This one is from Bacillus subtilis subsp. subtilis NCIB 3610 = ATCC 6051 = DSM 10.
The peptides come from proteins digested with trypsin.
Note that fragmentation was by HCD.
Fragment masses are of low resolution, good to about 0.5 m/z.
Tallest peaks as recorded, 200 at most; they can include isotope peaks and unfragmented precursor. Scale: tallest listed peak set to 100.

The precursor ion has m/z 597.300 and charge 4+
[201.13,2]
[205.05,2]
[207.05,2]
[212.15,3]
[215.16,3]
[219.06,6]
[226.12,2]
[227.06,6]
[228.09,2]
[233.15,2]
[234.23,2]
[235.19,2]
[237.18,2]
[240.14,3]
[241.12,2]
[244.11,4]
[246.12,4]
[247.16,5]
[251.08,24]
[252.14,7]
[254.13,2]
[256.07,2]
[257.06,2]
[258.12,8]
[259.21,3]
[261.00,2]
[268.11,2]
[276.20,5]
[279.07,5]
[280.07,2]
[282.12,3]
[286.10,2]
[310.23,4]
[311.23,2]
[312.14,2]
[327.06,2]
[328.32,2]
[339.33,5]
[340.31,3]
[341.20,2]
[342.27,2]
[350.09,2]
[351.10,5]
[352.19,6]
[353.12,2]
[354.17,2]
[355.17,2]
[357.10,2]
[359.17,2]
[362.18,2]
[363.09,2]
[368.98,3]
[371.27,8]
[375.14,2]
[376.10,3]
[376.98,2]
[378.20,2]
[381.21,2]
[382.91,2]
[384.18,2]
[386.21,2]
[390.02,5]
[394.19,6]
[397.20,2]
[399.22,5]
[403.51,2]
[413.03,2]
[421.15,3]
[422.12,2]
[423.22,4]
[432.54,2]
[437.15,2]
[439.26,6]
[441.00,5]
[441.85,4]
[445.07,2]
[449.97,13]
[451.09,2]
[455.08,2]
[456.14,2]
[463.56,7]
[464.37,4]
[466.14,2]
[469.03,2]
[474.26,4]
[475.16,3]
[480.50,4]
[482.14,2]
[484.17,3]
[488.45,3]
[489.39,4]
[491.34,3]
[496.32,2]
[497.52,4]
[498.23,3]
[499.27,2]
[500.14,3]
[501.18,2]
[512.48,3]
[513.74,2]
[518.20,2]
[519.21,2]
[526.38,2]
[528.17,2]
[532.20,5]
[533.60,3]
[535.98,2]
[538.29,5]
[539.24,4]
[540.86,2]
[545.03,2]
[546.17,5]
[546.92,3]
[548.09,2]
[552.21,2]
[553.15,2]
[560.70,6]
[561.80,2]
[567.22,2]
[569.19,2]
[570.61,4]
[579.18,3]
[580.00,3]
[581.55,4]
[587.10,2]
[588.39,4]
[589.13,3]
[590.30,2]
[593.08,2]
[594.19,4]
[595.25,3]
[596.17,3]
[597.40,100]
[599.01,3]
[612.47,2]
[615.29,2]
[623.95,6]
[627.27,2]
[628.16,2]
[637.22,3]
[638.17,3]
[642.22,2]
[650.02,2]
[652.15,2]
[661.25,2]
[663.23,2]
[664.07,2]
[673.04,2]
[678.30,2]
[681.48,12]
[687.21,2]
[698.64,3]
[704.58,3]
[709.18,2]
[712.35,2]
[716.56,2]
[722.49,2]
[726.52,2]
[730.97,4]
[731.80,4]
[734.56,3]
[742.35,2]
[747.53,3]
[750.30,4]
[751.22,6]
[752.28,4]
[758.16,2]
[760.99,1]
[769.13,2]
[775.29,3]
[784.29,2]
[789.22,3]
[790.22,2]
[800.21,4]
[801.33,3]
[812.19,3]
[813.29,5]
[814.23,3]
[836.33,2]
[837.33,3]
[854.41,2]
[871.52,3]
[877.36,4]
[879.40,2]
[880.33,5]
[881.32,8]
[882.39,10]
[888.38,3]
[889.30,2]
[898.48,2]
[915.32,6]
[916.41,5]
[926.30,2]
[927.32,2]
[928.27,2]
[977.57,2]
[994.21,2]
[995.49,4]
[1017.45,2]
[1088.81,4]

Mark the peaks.
205.05 [b2], 258.12 [y2-H2O], 276.20 [y2], 399.22 [b4], 463.56 [b9^2], 518.20 [y4], 546.17 [b5], 681.48 [y12^2], 730.97 [y13^2], 775.29 [y6], 789.22 [b8], 888.38 [y7], 889.30 [y7 13C], 1017.45 [y8]

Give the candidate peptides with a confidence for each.
FGGHFVSGHVDGTAEITRIEEK
Chance of being right: 0.99
Not ruled out: none close